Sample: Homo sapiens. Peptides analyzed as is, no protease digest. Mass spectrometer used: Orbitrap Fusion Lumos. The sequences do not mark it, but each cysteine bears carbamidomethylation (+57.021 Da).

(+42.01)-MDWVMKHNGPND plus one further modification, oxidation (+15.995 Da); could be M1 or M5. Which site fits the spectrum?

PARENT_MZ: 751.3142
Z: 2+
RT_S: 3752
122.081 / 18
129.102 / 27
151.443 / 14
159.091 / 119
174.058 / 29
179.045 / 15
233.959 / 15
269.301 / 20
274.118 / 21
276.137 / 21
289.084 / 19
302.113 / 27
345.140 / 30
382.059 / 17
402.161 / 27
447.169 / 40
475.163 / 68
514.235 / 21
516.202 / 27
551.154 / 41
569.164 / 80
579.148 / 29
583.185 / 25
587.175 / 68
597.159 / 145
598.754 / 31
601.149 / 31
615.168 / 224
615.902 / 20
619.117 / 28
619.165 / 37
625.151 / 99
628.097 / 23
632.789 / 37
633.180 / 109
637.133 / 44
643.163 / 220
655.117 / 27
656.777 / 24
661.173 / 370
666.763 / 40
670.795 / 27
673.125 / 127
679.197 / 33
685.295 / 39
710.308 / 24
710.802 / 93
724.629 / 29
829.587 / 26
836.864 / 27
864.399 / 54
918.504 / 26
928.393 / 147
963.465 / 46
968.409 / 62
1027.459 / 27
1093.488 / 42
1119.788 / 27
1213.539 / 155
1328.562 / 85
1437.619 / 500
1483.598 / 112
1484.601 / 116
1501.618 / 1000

Take y8 at 928.393, y10 at 1213.539 and y11 at 1328.562: this evidence fits M5 and not M1. M5 is the modified position, so the peptide reads (+42.01)-MDWVM(+15.99)KHNGPND.

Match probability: 0.99
Annotated peaks: imm(W) 159.091; b1 174.058; b2 289.084; y3 345.140; y4 402.161; a3 447.169; b3 475.163; y9++ 514.235; y5 516.202; y10-NH3++ 598.754; y8-CH4SO 864.399; y8 928.393; y9-CH4SO 963.465; b7-H2O 968.409; y9 1027.459; b9-CH4SO 1093.488; y10 1213.539; y11 1328.562; prec 1501.618